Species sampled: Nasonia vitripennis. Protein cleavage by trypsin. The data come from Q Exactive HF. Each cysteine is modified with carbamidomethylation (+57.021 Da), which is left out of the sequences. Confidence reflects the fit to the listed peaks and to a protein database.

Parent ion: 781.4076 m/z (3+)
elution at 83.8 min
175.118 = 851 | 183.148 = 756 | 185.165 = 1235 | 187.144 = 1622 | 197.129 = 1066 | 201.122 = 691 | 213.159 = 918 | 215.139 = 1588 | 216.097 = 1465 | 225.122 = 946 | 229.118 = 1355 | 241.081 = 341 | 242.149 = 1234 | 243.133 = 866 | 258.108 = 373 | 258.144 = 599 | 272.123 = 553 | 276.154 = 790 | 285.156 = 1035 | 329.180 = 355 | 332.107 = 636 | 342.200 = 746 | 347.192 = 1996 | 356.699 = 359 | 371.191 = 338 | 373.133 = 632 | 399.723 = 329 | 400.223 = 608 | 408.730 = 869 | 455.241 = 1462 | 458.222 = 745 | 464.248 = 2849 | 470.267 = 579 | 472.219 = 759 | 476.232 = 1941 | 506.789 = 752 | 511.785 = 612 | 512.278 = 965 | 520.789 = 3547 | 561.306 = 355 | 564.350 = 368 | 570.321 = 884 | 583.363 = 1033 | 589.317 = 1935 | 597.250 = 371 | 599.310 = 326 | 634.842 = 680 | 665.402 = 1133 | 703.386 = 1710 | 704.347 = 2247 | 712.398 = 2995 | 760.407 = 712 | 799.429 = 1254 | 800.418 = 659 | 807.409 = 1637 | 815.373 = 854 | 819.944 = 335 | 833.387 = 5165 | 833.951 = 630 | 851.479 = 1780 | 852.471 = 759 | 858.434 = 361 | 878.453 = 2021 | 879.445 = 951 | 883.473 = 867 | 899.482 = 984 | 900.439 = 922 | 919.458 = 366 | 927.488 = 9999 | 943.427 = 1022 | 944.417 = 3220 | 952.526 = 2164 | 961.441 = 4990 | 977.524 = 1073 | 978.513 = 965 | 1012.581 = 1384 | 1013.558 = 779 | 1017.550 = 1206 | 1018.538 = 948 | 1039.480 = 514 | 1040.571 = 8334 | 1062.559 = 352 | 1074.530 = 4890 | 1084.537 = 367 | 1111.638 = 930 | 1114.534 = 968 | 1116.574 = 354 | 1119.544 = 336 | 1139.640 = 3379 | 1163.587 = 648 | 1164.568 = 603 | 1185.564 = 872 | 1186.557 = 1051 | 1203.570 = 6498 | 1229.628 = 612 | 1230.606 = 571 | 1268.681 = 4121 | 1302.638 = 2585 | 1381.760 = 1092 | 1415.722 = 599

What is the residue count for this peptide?
The peptide is 20 residues long.

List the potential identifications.
ALRELESQLVELQEDLEAEK [0.99]

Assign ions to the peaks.
927.488 b8, 1040.571 b9, 1203.570 y10, 833.387 y7, 961.441 y8, 1074.530 y9, 1268.681 b11, 520.789 b9^2, 1139.640 b10, 944.417 y8-17, 712.398 b6, 464.248 b8^2, 1302.638 y11, 704.347 y6, 347.192 y3, 476.232 y4, 589.317 y5, 215.139 int EL-28, 216.097 int SQ, 455.241 b8-18^2, 1012.581 a9, 229.118 int VE, 799.429 b7, 185.165 int LV-28, 242.149 int QL, 1381.760 b12, 943.427 y8-18, 512.278 b9-17^2, 225.122 int EL-18, 1111.638 a10, 213.159 int LV, 570.321 b10^2, 1185.564 y10-18, 243.133 int EL, 815.373 y7-18, 276.154 y2, 472.219 y8-18^2, 342.200 int LVE, 458.222 y4-18, 201.122 int VE-28, 634.842 b11^2, 373.133 int QED, 511.785 b9-18^2, 258.144 y2-18, 1415.722 y12, 470.267 b4, 258.108 int QE, 356.699 b6^2, 329.180 y3-18, 371.191 int ELQ, 819.944 b14^2

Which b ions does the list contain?
b4, b6, b7, b8, b9, b10, b11, b12 and b14.